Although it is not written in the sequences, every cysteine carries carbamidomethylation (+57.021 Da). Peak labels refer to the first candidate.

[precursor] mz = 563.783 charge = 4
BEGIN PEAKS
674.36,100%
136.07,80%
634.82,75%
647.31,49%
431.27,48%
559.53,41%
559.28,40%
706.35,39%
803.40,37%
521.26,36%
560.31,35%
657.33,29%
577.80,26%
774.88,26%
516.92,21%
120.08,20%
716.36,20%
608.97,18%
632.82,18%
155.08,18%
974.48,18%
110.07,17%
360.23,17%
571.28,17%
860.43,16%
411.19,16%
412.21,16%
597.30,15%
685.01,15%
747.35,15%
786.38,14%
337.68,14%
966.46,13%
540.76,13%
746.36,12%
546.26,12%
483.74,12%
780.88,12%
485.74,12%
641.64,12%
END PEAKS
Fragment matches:
360.23  y3
431.27  y4
560.31  y5
674.36  y6
337.68  y6^2
803.40  y7
966.46  y8
483.74  y8^2
540.76  y9^2
597.30  y10^2
632.82  y11^2
706.35  y12^2
774.88  y13^2
516.92  y13^3
571.28  y14^3
608.97  y15^3
647.31  y16^3
685.01  y17^3
657.33  y6-17
786.38  y7-17
411.19  b4-17
412.21  b7-18^2
485.74  b8-18^2
521.26  b9-18^2
577.80  b10-18^2
634.82  b11-18^2
716.36  b12-18^2
780.88  b13-18^2
559.28  parent-18^4
559.53  parent-17^4
110.07  imm H
120.08  imm F
136.07  imm Y
Best hit: QALDLYHFALNYENEAGRK (confidence 99%)
Modified residues: none | Elemental formula: C101H150N28O31 | Calculated mass: 2251.1022 Da | Stretches of unproven order: Q1-A2, G17-K19

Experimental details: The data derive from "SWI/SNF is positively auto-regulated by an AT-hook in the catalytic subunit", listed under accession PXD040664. Derived from Saccharomyces cerevisiae. The study examines how the AT-hook in the catalytic subunit Snf2 regulates yeast SWI/SNF chromatin remodeling activity. Here, purified yeast SWI/SNF bound to nucleosomes was chemically crosslinked and analysed by crosslinking mass spectrometry to map contacts of the AT-hook with the SnAC and ATPase domains and with histones. Protease used: trypsin. For these measurements the instrument was LTQ Orbitrap Elite and fragmentation was done by HCD.